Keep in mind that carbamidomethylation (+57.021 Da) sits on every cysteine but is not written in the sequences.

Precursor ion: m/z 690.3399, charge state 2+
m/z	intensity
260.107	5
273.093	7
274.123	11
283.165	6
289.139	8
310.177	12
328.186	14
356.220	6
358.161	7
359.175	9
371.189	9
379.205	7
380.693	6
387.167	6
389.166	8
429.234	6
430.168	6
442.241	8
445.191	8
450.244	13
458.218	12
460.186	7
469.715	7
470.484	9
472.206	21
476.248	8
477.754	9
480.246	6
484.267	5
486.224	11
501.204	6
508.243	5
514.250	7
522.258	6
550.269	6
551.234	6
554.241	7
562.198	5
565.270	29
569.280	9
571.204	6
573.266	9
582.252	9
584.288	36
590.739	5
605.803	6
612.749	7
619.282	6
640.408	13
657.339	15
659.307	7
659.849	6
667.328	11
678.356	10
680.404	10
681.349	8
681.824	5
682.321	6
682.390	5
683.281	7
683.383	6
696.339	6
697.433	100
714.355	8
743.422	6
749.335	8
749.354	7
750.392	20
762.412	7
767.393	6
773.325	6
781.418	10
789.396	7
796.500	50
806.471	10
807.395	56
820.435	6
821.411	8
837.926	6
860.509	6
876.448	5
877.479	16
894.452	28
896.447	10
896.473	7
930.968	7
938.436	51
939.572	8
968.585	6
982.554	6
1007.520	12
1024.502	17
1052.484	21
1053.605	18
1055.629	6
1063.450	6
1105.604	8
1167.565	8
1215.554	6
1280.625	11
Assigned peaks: 379.21 y3, 450.24 y4, 565.27 y5, 678.36 y6, 807.40 y7, 938.44 y8, 469.72 y8++, 1052.48 y9, 328.19 b3, 573.27 b5, 789.40 y7-H2O, 310.18 b3-H2O, 681.82 precursor-NH3++, 358.16 int ELD, 359.18 int INM, 682.32 precursor-NH3++ iso1
Sequences that fit:
  DVINMELDAGFR (confidence 99%)
Mods: none
Matched intensity: 23%
Bond coverage: 7 of 11
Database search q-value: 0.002
Residues whose order the peaks leave open: D1-I3, G10-R12

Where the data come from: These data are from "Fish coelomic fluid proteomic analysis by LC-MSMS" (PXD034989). Digestion protease: trypsin. Spectra from timsTOF Pro.